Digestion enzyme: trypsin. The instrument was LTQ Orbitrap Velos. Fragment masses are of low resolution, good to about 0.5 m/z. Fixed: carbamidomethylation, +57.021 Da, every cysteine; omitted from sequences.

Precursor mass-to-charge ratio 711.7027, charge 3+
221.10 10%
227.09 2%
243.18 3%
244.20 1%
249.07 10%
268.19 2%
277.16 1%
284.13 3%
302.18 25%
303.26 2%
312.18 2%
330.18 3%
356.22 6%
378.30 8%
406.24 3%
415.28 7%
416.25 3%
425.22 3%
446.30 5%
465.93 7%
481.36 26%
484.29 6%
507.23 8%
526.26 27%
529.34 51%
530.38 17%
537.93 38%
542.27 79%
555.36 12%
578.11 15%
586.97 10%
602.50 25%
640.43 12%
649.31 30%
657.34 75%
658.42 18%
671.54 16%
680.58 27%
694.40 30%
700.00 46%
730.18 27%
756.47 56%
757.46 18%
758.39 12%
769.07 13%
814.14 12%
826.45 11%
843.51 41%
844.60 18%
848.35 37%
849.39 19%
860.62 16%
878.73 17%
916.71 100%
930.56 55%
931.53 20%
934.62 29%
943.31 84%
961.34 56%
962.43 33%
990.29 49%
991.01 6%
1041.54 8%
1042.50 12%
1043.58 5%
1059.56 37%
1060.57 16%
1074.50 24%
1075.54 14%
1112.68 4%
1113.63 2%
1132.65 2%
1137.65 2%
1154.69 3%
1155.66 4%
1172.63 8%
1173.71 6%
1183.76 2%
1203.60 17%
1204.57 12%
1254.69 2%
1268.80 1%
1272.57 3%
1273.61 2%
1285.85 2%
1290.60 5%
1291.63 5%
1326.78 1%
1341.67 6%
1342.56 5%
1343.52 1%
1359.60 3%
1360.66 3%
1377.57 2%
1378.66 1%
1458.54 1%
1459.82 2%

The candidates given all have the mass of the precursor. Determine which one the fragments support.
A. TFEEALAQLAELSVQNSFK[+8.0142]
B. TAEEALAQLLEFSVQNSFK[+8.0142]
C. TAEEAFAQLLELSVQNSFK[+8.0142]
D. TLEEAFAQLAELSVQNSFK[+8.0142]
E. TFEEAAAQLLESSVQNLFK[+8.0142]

E, that is, TFEEAAAQLLESSVQNLFK[+8.0142].

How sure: near certain
Peak labels:
- a2, 221.10
- b2, 249.07
- y2-18, 284.13
- y2, 302.18
- b3, 378.30
- y3, 415.28
- y3+i, 416.25
- y8(2+), 465.93
- b9(2+), 481.36
- b4, 507.23
- y4, 529.34
- b10(2+), 537.93
- b5 or y10-18(2+), 578.11
- y10(2+), 586.97
- b11(2+), 602.50
- y5-17, 640.43
- b6, 649.31
- y5, 657.34
- y5+i, 658.42
- b13-18(2+), 680.58
- y6, 756.47
- y6+i, 757.46
- y15(2+), 814.14
- y7-17, 826.45
- y7, 843.51
- y7+i, 844.60
- b8, 848.35
- b8+i, 849.39
- y16(2+), 878.73
- b17(2+), 916.71
- y8, 930.56
- y8+i, 931.53
- y17(2+), 943.31
- b9, 961.34
- b9+i, 962.43
- b18(2+), 990.29
- y9-18, 1041.54
- y9-17, 1042.50
- y9-17+i, 1043.58
- y9, 1059.56
- y9+i, 1060.57
- b10, 1074.50
- b10+i, 1075.54
- y10-18, 1154.69
- y10-17, 1155.66
- y10, 1172.63
- y10+i, 1173.71
- b11, 1203.60
- b11+i, 1204.57
- b12-18, 1272.57
- b12, 1290.60
- b13-18, 1359.60
- b13-17, 1360.66
- b13, 1377.57
- b13+i, 1378.66